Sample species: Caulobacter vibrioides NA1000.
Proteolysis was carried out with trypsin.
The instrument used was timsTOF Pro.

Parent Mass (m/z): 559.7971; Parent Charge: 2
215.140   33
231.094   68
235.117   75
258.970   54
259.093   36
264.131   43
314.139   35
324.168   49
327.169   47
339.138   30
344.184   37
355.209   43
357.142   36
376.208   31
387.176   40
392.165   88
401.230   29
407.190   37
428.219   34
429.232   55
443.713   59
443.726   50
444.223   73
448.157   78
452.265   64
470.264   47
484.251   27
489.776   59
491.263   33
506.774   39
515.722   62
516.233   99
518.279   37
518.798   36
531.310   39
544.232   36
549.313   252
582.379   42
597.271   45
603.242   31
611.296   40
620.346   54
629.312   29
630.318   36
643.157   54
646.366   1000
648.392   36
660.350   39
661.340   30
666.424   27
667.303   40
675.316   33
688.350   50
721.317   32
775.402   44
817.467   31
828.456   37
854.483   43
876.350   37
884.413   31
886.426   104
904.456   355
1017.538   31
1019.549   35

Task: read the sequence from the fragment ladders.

The precursor sits at m/z 559.7971 with charge 2+, so the neutral mass is 1117.580 Da.

In the y series, reading runs from the C-terminus and begins at water plus a proton (19.018):
y(n) 355.209: +336.191 = a gap that this step does not resolve
y(n) 452.265: +97.056 = P
y(n) 549.313: +97.048 = P
y(n) 646.366: +97.053 = P
y(n) 775.402: +129.036 = E
y(n) 904.456: +129.054 = E
y(n) 1017.538: +113.082 = L/I
From the last y ion up to MH+: 101.05 = T

b ladder (N-terminus first), start = proton (1.007):
b2 215.140: +214.133 = possibly L/I + T (order not shown)
b3 344.184: +129.044 = E

From these steps alone: TLEEPPP<336.191>. Each L may be isoleucine.

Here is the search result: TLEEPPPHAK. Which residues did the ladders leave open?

336.191: HAK, 336.191 by calculation
Peptide mass: 1117.577 Da (calculated).

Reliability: 0.99
Identified fragments: 215.140 b2, 259.093 EE internal, 344.184 b3, 355.209 y3, 443.726 y8-H2O^2, 444.223 y8-NH3^2, 452.265 y4, 549.313 y5, 646.366 y6, 775.402 y7, 886.426 y8-H2O, 904.456 y8, 1017.538 y9